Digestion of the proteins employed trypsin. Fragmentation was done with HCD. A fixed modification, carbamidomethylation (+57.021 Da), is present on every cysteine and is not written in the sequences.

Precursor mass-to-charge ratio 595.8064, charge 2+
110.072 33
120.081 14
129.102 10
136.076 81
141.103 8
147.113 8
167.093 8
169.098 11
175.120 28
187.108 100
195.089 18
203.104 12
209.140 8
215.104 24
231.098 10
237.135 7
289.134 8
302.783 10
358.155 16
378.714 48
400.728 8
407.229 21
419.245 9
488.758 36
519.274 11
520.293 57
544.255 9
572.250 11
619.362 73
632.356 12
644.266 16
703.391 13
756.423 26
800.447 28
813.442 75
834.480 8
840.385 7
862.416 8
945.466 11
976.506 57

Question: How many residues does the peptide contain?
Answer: Residue count: 10.

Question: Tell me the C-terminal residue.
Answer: R, arginine.

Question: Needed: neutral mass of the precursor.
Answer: With 1.00728 as the proton mass, (m/z − 1.00728) × 2 = 1189.598 Da.

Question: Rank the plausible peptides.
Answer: DVYGHVTLMR, almost certain

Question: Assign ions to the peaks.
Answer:
immonium H	110.072
immonium Y	136.076
internal GH-CO	167.093
y1	175.120
a2	187.108
internal GH	195.089
internal HV-CO	209.140
b2	215.104
internal HV	237.135
y2-NH3	289.134
internal YGH	358.155
y6++	378.714
y7++	407.229
y3	419.245
y8++	488.758
y4	520.293
a5	544.255
b5	572.250
y5	619.362
y6	756.423
y7	813.442
y8	976.506